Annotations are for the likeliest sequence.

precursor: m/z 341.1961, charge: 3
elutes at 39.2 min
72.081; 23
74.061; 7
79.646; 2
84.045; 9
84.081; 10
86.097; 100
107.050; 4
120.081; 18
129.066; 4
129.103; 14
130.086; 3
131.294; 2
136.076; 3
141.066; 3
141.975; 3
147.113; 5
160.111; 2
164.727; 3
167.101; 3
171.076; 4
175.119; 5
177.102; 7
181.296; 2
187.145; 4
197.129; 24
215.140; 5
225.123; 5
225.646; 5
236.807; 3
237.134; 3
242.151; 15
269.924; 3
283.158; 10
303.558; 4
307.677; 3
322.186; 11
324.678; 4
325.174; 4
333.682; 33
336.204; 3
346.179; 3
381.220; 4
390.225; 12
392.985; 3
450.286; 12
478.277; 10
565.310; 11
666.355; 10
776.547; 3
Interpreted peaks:
y1: 175.119
y2: 322.186
y3: 450.286
y3++: 225.646
y4: 565.310
y4++: 283.158
y5: 666.355
y5++: 333.682
y6++: 390.225
y5-H2O++: 324.678
y5-NH3++: 325.174
y6-H2O++: 381.220
b2-H2O: 225.123
a2: 215.140
imm T: 74.061
imm E-H2O: 84.045
imm K-NH3: 84.081
imm L/I: 86.097
imm F: 120.081
Candidate: ELLTDKFR (strong, 90%)
Modified residues: none
Elemental formula: C46H76N12O14
Precursor error: +5.9 ppm
Share of listed intensity explained: 61%
Backbone bonds with an ion: 6 of 7
Source protein: mRNA cap guanine-N(7) methyltransferase (RNMT, A6H761)
Location: 266-273
Taxon: Bos taurus
Precursor neutral mass: 1020.566 Da
Residues whose order the peaks leave open: E1-L2

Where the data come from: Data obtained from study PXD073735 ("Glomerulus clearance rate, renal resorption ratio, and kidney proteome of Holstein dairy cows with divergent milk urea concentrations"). Sample origin: Bos taurus. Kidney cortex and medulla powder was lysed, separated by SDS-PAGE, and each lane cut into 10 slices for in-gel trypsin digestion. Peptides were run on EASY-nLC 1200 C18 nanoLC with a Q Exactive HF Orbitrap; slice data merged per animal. Digestion of the proteins employed trypsin. The instrument was Q Exactive HF.